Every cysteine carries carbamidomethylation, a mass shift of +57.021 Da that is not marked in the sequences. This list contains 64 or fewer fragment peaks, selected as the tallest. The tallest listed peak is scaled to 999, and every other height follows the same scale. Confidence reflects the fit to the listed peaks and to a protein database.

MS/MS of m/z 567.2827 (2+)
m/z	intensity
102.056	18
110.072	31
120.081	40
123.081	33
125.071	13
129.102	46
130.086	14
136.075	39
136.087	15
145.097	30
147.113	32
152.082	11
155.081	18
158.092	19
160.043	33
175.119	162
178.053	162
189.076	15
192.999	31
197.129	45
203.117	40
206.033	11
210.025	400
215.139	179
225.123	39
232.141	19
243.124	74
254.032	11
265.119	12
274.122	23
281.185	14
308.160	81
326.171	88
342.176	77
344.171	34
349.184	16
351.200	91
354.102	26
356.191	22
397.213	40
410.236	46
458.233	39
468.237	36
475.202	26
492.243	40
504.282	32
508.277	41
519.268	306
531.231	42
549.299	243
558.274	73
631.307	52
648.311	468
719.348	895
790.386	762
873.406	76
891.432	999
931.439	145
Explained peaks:
102.056 a1
158.092 y1-NH3
175.119 y1
215.139 a2
225.123 b2-H2O
326.171 b3-H2O
344.171 y2-NH3
519.268 y4
558.274 precursor-H2O++
648.311 y5
719.348 y6
790.386 y7
891.432 y8
Proposed sequence: ELTAAEASWR (99%)
Chemical formula: C49H76N14O17
Calculated mass: 1132.5513 Da
Bonds covered: 6 of 9
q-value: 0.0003
Neutral mass: 1132.551 Da

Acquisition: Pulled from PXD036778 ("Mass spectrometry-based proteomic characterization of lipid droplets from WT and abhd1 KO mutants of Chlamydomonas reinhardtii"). The biological material was derived from Chlamydomonas reinhardtii. Experimental condition: material: isolated lipid droplets; treatment: nitrogen starvation; genotype: abhd1-1 knockout. Peptides were produced with trypsin as the protease. MS used: Q Exactive HF.